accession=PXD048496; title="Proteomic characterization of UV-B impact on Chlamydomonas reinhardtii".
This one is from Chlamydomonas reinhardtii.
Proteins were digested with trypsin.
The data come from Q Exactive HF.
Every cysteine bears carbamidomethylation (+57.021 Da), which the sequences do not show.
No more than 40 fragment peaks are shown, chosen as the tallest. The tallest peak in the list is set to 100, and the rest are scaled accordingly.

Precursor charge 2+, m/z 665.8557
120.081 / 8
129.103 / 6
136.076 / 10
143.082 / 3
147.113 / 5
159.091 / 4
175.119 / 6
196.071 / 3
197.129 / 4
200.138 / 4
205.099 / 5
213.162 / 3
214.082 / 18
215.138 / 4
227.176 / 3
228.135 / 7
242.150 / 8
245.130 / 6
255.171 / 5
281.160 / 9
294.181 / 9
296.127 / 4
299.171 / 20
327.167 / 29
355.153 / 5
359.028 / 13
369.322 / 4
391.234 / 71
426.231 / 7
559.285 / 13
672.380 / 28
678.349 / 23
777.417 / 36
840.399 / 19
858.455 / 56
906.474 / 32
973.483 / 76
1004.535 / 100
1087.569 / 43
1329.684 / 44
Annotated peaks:
120.08 imm. F
129.10 y(1)-H2O
147.11 y(1)
196.07 b(2)-H2O
200.14 VQ-CO internal
213.16 IV internal
214.08 b(2)
228.14 VQ internal
245.13 PF internal
294.18 y(2)
299.17 a(3)
327.17 b(3)
391.23 y(3)
426.23 b(4)
678.35 y(6)
777.42 y(7)
1004.54 y(9)
Peptide call: (fo)-NAIVQVDATPFK
Match confidence: 0.85
Alternatives: none close
Modified residues: formylation on the N-terminus | Calculated mass: 1329.6929 Da | Precursor error: +3.0 ppm | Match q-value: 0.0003 | From protein: 40S ribosomal protein S8 (CHLRE_06g272800v5, A8HVQ1) | Position in protein: 100-111 | Organism: Chlamydomonas reinhardtii | Order not shown by the fragments: N1-A2, D7-T9